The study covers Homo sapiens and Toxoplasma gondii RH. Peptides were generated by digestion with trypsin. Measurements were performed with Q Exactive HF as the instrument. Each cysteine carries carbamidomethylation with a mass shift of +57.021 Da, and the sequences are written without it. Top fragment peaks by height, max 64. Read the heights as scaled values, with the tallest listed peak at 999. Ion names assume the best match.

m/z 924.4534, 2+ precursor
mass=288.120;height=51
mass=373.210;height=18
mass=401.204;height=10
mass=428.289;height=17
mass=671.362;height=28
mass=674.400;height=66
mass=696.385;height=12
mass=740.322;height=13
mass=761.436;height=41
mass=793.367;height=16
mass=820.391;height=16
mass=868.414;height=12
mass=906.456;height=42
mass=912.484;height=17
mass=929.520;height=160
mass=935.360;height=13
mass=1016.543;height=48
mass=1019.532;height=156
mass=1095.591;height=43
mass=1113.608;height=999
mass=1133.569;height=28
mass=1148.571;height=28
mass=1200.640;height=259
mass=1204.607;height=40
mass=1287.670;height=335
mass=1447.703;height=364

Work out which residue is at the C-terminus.
Residue: arginine (R).

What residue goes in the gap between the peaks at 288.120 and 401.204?
The step is 113.084; leucine or isoleucine (L/I) has residue mass 113.084 and matches it.

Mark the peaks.
288.12 b3, 373.21 a4, 401.20 b4, 674.40 y6, 761.44 y7, 929.52 y9, 1095.59 y11-H2O, 1113.61 y11, 1200.64 y12, 1287.67 y13, 1447.70 y14

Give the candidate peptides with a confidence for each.
TADICSSPSPASPAALFR
Certainty: 0.99

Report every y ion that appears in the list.
y6, y7, y9, y11, y12, y13 and y14.

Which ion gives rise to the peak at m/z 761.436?
m/z 761.436 is y7: the last 7 residues (SPAALFR), charge 1+.